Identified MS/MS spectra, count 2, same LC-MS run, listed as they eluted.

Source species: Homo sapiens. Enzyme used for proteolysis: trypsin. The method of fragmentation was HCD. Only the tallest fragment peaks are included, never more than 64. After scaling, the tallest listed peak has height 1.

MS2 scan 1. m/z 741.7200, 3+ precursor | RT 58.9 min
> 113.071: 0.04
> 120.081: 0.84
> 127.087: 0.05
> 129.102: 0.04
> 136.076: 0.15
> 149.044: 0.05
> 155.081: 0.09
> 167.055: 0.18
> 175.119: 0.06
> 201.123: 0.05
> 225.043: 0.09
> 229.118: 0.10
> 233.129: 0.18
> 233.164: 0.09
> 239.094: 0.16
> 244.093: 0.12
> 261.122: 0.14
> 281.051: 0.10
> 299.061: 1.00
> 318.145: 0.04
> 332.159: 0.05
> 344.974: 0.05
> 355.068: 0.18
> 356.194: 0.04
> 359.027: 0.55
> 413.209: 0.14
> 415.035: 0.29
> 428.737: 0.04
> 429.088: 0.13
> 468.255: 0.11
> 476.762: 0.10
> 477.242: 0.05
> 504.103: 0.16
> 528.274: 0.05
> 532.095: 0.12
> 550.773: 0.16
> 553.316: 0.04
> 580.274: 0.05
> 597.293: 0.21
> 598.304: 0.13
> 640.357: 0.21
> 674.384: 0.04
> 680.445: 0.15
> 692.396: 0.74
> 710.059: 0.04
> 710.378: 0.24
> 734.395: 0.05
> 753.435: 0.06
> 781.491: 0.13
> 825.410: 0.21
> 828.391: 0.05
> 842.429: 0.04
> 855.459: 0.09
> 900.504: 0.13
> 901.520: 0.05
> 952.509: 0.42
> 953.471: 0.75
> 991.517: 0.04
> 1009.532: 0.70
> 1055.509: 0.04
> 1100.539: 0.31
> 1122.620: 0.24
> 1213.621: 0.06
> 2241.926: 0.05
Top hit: [Acetyl]-ANLQELDQFLGPYPYATLK - 0.90
Residues whose order the peaks leave open: A1-F9, P14-K19
Ions assigned:
- 692.396: y6
- 855.459: y7 +Y
- 952.509: y8 +P
- 476.762: y8^2
- 1009.532: y9 +G
- 1122.620: y10 +L
- 129.102: y1-H2O
- 674.384: y6-H2O
- 991.517: y9-H2O
- 580.274: b5-H2O
- 318.145: int(GPY)
- 332.159: int(PYA)
- 356.194: int(NLQ)
- 120.081: Imm-F
- 136.076: Imm-Y

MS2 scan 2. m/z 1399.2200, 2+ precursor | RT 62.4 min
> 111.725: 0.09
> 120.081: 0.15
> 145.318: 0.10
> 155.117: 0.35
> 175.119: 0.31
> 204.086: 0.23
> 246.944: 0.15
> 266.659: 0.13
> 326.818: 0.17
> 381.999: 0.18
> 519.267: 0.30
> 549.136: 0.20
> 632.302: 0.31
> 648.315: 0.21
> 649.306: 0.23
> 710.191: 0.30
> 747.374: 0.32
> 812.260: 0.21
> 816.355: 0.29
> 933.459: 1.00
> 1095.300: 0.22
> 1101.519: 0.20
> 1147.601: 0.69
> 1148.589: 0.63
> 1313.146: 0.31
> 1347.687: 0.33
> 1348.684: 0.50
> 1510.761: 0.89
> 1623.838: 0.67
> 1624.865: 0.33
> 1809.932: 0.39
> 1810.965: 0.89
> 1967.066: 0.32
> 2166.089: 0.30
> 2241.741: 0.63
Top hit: [Acetyl]-LQFSDQAGVSVLYTVTLWVESWAR - 0.90
Residues whose order the peaks leave open: L1-V9, S10-V11, T14-V15, T16-L17, S21-A23
Ions assigned:
- 175.119: y1 +R
- 519.267: y4 +SWA
- 648.315: y5 +E
- 747.374: y6 +V
- 933.459: y7 +W
- 1147.601: y9 +TL
- 1347.687: y11 +TV
- 1510.761: y12 +Y
- 1623.838: y13 +L
- 1809.932: y15 +SV
- 1313.146: y23-NH3^2
- 120.081: Imm-F
- 1348.684: y11+i